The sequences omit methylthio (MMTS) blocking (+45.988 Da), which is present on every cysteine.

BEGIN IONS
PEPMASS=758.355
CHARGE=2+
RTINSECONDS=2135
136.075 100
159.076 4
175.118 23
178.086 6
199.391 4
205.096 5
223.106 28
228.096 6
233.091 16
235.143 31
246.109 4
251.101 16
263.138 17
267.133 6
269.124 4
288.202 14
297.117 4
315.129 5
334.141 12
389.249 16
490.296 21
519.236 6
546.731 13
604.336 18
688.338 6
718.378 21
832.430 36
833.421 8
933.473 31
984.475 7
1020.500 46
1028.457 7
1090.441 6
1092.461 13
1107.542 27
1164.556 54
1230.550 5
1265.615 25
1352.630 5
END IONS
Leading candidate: YSTGSSTNNNTTIR
Assignment confidence: 0.99
Calculated monoisotopic mass: 1514.6961 Da; Matched intensity: 77%; Cleavages seen: 13 of 13; From protein: PH domain-containing protein YHR131C (YHR131C, P38835); Order taken from the database: none
Interpreted peaks: immonium Y (136.075) | TG internal (159.076) | y1+ (175.118) | a2+ (223.106) | STG-H2O internal (228.096) | b2-H2O+ (233.091) | STG internal (246.109) | b2+ (251.101) | y2+ (288.202) | b3-H2O+ (334.141) | y3+ (389.249) | y4+ (490.296) | y5+ (604.336) | y6+ (718.378) | y7+ (832.430) | y8+ (933.473) | y9+ (1020.500) | y10+ (1107.542) | y11+ (1164.556) | y12+ (1265.615) | y13+ (1352.630)

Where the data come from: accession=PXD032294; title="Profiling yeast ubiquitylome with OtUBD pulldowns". Source organism: Saccharomyces cerevisiae. Sample details: material: whole cell lysate, affinity pulldown eluate; medium: YPD; time: mid-exponential phase. Enzymatic digestion was performed using trypsin. The measurements were made on Q Exactive.